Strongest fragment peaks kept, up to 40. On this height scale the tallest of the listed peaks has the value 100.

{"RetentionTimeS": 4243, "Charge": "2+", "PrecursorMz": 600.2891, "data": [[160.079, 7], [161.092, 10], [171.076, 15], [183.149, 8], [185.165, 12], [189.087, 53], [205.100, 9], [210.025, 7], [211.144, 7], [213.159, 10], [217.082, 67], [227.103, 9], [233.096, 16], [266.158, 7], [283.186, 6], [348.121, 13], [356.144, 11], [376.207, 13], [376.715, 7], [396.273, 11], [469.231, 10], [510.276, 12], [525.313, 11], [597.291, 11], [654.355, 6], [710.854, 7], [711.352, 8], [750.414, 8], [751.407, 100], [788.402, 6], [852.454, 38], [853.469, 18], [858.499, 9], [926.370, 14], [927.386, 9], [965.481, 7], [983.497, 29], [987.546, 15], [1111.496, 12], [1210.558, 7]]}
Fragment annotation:
y2 283.186
y3 396.273
y4 525.313
y5 654.355
y6 751.407
y6²⁺ 376.207
y7 852.454
y8 983.497
b2 217.082
b3 348.121
y2-NH3 266.158
y8-H2O 965.481
a2 189.087
internal MT-CO 205.100
internal PE 227.103
internal MT 233.096
internal PEE 356.144
internal PEEL 469.231
internal PEELQ 597.291
Peptide matches:
- SEMTPEELQK(+8): 99%
Calculated monoisotopic mass: 1198.5631 Da; Precursor mass error: +0.5 ppm; Matched intensity: 67%; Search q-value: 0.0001; Source protein: Small nuclear ribonucleoprotein Sm D2 (SNRPD2, P62316); Location: 9-18; Order not fixed by the main ion series: S1-E2, Q9-K10

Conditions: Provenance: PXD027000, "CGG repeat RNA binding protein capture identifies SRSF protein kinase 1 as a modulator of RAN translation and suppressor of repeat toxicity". This one is from Homo sapiens. The sample: strain: HEK293T; material: cells; extract: FLAG pull-down of PP7-tagged RNA. The protein sample was treated with trypsin for digestion. Spectra were acquired by HCD fragmentation; the instrument was Orbitrap Fusion.